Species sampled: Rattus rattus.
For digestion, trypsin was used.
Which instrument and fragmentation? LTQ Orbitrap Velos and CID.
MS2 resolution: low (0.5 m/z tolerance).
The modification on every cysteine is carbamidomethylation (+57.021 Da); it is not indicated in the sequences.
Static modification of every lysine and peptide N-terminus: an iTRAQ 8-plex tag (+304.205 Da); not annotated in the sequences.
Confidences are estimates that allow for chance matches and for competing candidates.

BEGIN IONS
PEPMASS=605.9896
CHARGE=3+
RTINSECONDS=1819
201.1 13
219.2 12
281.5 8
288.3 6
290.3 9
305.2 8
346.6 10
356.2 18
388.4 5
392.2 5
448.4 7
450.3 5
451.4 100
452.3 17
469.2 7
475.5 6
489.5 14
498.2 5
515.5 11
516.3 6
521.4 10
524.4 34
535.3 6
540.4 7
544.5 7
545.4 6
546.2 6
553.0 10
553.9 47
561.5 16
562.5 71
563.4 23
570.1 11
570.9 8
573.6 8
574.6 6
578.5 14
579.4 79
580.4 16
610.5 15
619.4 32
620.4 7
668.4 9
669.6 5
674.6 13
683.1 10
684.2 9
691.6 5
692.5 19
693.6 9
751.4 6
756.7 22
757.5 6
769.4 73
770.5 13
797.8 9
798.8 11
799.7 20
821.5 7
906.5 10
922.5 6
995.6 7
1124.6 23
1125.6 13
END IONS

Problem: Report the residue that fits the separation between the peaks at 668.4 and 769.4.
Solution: Observed 101.0, residue mass 101.0, matched to threonine (T).

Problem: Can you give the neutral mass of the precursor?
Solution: Using (m/z − 1.00728) × 3, the mass is 1814.947 Da.

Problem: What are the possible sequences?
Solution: SEM(ox)TPEELQK 99%

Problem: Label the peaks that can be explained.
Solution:
290.3,y2++
392.2,b1
451.4,y1
452.3,y1 13C
489.5,b6-H2O++
515.5,y6-H2O++
521.4,b2
524.4,y6++
553.9,b7-H2O++
561.5,y2-H2O
579.4,y2
580.4,y2 13C
610.5,b8-H2O++
619.4,b8++
668.4,b3
674.6,b9-H2O++ or y3-H2O
692.5,y3
693.6,y3 13C
751.4,b4-H2O
769.4,b4
770.5,b4 13C
821.5,y4
995.6,b6
1124.6,b7
1125.6,b7 13C

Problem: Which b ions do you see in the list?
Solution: b1, b2, b3, b4, b6, b7 and b8.

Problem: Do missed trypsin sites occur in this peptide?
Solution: Zero.

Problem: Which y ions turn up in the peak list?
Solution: y1, y2, y3, y4 and y6.

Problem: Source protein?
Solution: snRNP core protein D2 (Snrpd2, A0ABK0LAP5, Rattus norvegicus), residues 9 to 18.